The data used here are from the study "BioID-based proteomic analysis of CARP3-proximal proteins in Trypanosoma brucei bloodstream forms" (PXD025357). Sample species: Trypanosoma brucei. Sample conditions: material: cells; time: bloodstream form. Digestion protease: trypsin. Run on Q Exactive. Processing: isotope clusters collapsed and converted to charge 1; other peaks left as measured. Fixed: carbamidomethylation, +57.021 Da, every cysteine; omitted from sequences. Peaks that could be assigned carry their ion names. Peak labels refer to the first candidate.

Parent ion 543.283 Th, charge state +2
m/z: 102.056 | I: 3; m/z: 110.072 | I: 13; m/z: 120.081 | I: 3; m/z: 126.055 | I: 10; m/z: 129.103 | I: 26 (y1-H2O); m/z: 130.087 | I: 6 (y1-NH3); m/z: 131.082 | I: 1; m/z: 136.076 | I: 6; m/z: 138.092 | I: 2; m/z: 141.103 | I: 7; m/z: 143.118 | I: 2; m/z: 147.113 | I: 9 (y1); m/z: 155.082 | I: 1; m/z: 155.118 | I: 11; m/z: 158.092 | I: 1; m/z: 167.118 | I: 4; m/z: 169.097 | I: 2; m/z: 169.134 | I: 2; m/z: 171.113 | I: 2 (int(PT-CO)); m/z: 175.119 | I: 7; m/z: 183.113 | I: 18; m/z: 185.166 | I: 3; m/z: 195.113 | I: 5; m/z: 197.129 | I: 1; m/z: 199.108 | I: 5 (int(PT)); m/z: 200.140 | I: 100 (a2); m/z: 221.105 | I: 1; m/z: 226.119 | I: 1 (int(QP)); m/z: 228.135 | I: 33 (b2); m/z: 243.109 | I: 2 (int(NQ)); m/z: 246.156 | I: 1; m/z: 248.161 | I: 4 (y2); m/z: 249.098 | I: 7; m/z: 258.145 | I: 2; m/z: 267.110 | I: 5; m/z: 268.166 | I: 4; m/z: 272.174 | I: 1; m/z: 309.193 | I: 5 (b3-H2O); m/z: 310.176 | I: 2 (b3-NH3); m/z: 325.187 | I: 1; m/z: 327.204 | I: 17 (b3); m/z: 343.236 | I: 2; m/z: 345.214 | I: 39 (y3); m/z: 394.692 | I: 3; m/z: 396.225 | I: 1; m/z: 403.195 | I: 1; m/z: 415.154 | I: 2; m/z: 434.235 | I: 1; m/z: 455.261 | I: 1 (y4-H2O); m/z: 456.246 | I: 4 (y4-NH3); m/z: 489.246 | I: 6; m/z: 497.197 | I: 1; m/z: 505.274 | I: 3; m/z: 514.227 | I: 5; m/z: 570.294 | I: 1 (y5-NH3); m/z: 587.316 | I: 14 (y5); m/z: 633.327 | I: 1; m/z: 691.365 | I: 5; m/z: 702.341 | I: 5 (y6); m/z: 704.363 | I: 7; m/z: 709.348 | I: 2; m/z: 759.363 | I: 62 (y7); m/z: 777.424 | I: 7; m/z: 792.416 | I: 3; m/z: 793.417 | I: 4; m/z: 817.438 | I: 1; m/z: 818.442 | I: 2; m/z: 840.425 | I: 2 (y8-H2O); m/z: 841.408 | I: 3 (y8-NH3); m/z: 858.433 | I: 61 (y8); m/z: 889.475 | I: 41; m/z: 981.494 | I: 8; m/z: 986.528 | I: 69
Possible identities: {"NLVGDNQPTK": "99%"}
Mods: none | Elemental formula: C45H76N14O17 | Calculated monoisotopic mass: 1084.5513 Da | Bonds covered: 7 of 9 | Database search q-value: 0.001 | Protein: Variant surface glycoprotein MITAT 1.2 (P26332) | Protein positions: 350-359 | Observed mass: 1084.551 Da | Specificity: one end was not made by the enzyme | Order taken from the database: N1-L2, N6-Q7